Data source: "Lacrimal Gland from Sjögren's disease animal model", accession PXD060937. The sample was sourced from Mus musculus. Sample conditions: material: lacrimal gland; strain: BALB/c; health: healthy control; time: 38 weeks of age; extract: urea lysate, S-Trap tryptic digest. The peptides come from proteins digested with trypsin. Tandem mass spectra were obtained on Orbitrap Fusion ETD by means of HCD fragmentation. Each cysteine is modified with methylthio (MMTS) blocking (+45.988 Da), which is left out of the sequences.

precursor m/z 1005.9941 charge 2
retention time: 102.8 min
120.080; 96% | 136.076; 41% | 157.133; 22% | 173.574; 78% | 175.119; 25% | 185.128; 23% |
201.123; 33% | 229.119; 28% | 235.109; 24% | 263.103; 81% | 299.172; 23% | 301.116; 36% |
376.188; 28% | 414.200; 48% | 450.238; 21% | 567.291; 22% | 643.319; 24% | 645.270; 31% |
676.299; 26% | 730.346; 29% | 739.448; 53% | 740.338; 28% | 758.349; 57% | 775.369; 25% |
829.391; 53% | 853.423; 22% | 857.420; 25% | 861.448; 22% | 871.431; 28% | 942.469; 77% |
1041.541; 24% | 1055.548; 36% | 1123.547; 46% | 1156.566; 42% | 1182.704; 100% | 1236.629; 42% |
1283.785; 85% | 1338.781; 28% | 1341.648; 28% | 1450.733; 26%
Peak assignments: [(120.080, "imm. F"), (136.076, "imm. Y"), (235.109, "a2"), (263.103, "b2"), (299.172, "int. LGQ"), (301.116, "int. GQD"), (376.188, "b3"), (414.200, "int. DLGQ"), (676.299, "b6"), (758.349, "b7-NH3"), (775.369, "b7"), (861.448, "y8"), (871.431, "b8-NH3"), (1123.547, "y10"), (1236.629, "y11"), (1450.733, "y13")]
Top hit: FDLGQDVIDFTGHSLALY
Confidence in the match: strong
Modifications: none; Precursor error: +0.1 ppm; Backbone bonds with an ion: 7 of 17; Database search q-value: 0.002; Protein: Rab GDP dissociation inhibitor beta (Gdi2, Q61598); Organism: Mus musculus; Precursor neutral mass: 2009.974 Da; Order taken from the database: F1-D2, G4-Q5, D9-F10, T11-Y18